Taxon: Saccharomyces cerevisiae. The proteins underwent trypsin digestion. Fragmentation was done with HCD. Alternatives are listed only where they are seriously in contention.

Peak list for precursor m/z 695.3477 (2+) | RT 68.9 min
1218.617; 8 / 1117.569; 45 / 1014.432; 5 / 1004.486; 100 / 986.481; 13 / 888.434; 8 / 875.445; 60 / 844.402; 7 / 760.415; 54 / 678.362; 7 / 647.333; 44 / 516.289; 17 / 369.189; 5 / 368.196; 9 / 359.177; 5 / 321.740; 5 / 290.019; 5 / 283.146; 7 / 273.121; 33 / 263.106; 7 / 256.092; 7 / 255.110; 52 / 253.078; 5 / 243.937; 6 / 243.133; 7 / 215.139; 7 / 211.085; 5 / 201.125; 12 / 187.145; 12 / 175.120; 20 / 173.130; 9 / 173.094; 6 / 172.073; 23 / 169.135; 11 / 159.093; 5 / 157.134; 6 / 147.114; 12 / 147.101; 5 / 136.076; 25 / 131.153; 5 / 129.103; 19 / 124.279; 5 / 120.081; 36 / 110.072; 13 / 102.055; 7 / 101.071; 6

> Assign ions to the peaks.
175.120 is y1, 516.289 is y4, 647.333 is y5, 760.415 is y6, 875.445 is y7, 1004.486 is y8, 1117.569 is y9, 1218.617 is y10, 172.073 is b2, 273.121 is b3, 986.481 is y8-H2O, 255.110 is b3-H2O, 256.092 is b3-NH3, 368.196 is b4-H2O, 187.145 is TI-CO internal, 215.139 is TI internal, 243.133 is IE internal, 359.177 is IMN internal, 102.055 is imm(E)

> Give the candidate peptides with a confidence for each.
NGTIEDIMNNLR (99%)

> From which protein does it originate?
Small ribosomal subunit protein mS47 (EHD3, P28817), residues 294 to 305.